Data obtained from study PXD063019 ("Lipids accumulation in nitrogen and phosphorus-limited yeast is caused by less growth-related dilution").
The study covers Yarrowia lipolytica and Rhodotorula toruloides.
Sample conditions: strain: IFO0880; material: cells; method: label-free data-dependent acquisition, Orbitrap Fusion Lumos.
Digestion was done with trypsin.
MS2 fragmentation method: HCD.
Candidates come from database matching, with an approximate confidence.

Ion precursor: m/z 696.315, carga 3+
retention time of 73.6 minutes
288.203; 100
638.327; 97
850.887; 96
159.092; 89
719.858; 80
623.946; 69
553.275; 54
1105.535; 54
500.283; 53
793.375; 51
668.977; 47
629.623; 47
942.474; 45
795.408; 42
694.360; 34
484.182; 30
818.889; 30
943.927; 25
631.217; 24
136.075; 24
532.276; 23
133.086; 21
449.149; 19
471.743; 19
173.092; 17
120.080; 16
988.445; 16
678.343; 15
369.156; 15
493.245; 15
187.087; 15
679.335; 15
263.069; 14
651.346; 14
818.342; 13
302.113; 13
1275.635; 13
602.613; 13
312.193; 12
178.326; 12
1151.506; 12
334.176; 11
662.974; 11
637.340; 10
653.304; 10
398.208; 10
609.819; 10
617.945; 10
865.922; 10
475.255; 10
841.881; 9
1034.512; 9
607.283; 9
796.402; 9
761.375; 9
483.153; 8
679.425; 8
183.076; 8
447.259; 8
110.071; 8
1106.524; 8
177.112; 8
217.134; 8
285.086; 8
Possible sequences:
1. EAWDM(+15.99)YGIYFTGHPDLR - firm
Molecular formula: C96H131N23O28S
Calculated mass: 2085.9255 Da
Matched intensity: 74%
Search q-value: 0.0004
Neutral mass: 2085.923 Da
Identified fragments: y2 (288.20), y11^2 (638.33), y14^2 (850.89), imm W (159.09), y12^2 (719.86), y9^2 (553.28), y9 (1105.54), y4 (500.28), y13^2 (793.38), y15^3 (629.62), y8 (942.47), y7 (795.41), y6 (694.36), b4-18 (484.18), y14-64^2 (818.89), y15^2 (943.93), b5-18 (631.22), imm Y (136.08), internal WDM(+15.99) (449.15), y8^2 (471.74), a2 (173.09), imm F (120.08), b3-18 (369.16), internal DM(+15.99) (263.07), internal WD (302.11), y11 (1275.64), internal YGI (334.18), y5 (637.34), y16^3 (653.30), y7^2 (398.21), y10^2 (609.82), y14-18^2 (841.88), y13-64^2 (761.38), internal DM(+15.99)YG (483.15), b2-18 (183.08), imm H (110.07)